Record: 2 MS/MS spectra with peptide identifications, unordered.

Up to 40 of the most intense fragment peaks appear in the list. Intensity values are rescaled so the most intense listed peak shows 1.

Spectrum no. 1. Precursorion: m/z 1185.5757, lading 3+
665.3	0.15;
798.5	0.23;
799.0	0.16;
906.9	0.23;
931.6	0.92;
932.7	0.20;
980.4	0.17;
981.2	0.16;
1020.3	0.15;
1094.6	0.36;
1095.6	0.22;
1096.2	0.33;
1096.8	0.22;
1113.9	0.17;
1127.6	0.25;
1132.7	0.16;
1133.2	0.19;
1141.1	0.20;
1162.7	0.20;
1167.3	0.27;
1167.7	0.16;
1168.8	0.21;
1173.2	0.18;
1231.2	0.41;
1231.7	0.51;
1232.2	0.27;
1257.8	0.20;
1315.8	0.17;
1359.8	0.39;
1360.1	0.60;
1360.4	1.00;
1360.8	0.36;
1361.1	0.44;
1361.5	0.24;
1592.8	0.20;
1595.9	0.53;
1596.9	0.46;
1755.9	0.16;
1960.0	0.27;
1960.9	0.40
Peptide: [+304.2054]-VGNIEYFGMGGYYGFPLQYYPYYGK[+304.2054]
Reliability: strong
Other candidates: none in contention
Protein match: Sodium/potassium-transporting ATPase subunit beta-1 (Atp1b1, P14094)
Fragment matches: 798.5 = y10²⁺, 906.9 = b14²⁺, 931.6 = y5, 932.7 = y5 M+1, 980.4 = b15²⁺, 1020.3 = b16-H2O²⁺, 1094.6 = y6, 1095.6 = y6 M+1, 1127.6 = b7, 1167.7 = b8-NH3, 1231.2 = b19²⁺, 1257.8 = y7, 1315.8 = b9, 1592.8 = b12, 1595.9 = y10, 1596.9 = y10 M+1, 1755.9 = b13, 1960.0 = b15, 1960.9 = b15 M+1

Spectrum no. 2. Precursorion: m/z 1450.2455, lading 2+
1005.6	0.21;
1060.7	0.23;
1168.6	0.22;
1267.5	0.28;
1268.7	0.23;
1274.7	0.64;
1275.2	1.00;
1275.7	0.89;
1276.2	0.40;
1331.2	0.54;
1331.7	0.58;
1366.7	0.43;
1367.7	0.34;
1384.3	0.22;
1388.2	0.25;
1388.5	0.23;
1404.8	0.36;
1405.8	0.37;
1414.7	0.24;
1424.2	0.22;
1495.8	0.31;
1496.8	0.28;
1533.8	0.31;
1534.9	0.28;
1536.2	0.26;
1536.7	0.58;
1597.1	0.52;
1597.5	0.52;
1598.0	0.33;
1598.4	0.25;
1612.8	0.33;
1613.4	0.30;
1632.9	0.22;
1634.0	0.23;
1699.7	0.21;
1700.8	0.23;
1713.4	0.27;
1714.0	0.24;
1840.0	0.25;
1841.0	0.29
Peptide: [+304.2054]-WGEAGAEYVVESTGVFTTMEK[+304.2054]
Reliability: strong
Other candidates: none in contention
Fragment matches: 1005.6 = b7, 1060.7 = y6, 1168.6 = b8, 1267.5 = b9, 1268.7 = b9 M+1, 1366.7 = b10, 1367.7 = b10 M+1, 1404.8 = y10, 1405.8 = y10 M+1, 1495.8 = b11, 1496.8 = b11 M+1, 1533.8 = y11, 1534.9 = y11 M+1, 1632.9 = y12, 1634.0 = y12 M+1, 1714.0 = y13-H2O, 1840.0 = b15, 1841.0 = b15 M+1

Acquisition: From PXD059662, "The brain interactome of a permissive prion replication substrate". The sample derives from Mus musculus. The study asks whether bank vole prion protein (BVPrP), a near-universal prion acceptor, has a different protein interaction network than mouse PrP in brain. Brains of knock-in mice expressing BVPrP, wild-type mice and PrP knockout controls were crosslinked in vivo by formaldehyde perfusion, PrP complexes were immunoprecipitated, and interactomes were compared by iTRAQ-labelled mass spectrometry. Enzyme used for proteolysis: trypsin. The mass spectrometer used was Orbitrap Fusion, with CID as the fragmentation method. Low-resolution MS/MS; allow 0.5 m/z on fragment masses.